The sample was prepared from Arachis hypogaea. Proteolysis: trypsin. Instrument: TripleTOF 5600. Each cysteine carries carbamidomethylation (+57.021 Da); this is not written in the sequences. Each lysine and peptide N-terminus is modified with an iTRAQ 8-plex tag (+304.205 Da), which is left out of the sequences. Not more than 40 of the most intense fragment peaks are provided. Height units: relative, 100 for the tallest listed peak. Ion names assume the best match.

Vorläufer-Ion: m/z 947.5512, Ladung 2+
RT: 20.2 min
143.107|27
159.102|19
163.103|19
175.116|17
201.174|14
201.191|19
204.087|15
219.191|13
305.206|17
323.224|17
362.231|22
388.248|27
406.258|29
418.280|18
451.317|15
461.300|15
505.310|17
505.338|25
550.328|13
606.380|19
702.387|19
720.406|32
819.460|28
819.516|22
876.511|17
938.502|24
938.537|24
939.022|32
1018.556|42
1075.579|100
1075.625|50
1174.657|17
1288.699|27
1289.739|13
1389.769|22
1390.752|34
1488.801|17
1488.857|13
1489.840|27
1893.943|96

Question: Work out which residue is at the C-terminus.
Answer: Arginine (R).

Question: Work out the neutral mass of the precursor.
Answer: 1893.088 Da, the result of (m/z minus 1.00728) times 2.

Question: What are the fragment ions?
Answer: [(175.116, "y1"), (406.258, "b1"), (505.338, "b2"), (550.328, "y4"), (606.380, "b3"), (720.406, "b4"), (876.511, "b6"), (938.537, "precursor-H2O++"), (939.022, "precursor-NH3++"), (1018.556, "y9"), (1075.579, "y10"), (1174.657, "y11"), (1288.699, "y12"), (1389.769, "y13"), (1488.801, "y14")]

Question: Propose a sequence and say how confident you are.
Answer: TVTNVGPANSVYIVR (prob. 99%)